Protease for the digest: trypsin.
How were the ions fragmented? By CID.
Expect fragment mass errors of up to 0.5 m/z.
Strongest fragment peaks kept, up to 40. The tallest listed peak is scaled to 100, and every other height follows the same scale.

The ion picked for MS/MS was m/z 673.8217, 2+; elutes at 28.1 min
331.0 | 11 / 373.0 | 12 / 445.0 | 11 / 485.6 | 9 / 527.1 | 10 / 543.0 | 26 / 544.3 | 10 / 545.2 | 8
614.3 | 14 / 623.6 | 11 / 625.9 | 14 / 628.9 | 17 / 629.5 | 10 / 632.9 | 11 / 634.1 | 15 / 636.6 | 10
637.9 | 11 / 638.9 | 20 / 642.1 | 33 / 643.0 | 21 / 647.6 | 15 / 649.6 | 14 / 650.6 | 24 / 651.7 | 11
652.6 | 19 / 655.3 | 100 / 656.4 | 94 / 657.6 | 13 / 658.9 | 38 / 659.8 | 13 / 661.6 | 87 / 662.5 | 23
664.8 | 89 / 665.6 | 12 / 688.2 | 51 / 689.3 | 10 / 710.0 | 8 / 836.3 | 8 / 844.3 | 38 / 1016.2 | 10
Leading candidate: QTC(cam)LGVNENPSK (probable, 90%)
Molecular formula: C54H91N17O21S | Monoisotopic mass: 1345.6296 Da | Mass error: -0.6 ppm | Share of listed intensity explained: 24% | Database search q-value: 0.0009
What each peak is:
y3+	331.0
b3-NH3+	373.0
y4+	445.0
precursor-H2O++	664.8
y6+	688.2
y6+ isotope	689.3
y8+	844.3
b9+	1016.2